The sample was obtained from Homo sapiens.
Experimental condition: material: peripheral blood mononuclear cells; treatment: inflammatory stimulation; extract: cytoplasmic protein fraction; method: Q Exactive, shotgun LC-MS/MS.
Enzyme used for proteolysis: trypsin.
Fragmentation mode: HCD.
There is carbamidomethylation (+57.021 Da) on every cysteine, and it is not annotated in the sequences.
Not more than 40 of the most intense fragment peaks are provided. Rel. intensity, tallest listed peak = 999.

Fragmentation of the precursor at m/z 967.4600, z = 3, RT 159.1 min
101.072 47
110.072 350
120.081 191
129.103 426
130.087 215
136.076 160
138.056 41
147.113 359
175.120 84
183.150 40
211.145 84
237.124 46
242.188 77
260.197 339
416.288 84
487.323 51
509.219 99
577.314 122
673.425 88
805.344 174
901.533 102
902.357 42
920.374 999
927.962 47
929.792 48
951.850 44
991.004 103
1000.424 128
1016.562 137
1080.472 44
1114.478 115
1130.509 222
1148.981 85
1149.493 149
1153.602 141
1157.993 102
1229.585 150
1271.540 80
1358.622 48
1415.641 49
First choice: DAFERGEDPLVEGCTAHDLDSVAGVLK - 0.99
PTMs: only the fixed ones
Elemental formula: C123H194N34O45S
Error: -2.6 ppm
Matched intensity: 87%
Backbone bonds with an ion: 16 of 26
Species: Homo sapiens
Precursor neutral mass: 2899.358 Da
Order taken from the database: D1-E7, C14-A16, L19-D20, G24-V25
Peak labels:
101.072 47 ?
110.072 350 imm(H)
120.081 191 imm(F)
129.103 426 y1-H2O
130.087 215 y1-NH3
136.076 160 ?
138.056 41 ?
147.113 359 y1
175.120 84 ?
183.150 40 int. PL-CO
211.145 84 int. PL
237.124 46 ?
242.188 77 y2-H2O
260.197 339 y2
416.288 84 y4
487.323 51 y5
509.219 99 b9++
577.314 122 y11++
673.425 88 y7
805.344 174 b7
901.533 102 y9
902.357 42 b8-H2O
920.374 999 b8
927.962 47 ?
929.792 48 ?
951.850 44 ?
991.004 103 y19++
1000.424 128 b18++
1016.562 137 y10
1080.472 44 ?
1114.478 115 b20++
1130.509 222 b10
1148.981 85 b21-H2O++
1149.493 149 b21-NH3++
1153.602 141 ?
1157.993 102 b21++
1229.585 150 b11
1271.540 80 ?
1358.622 48 b12
1415.641 49 b13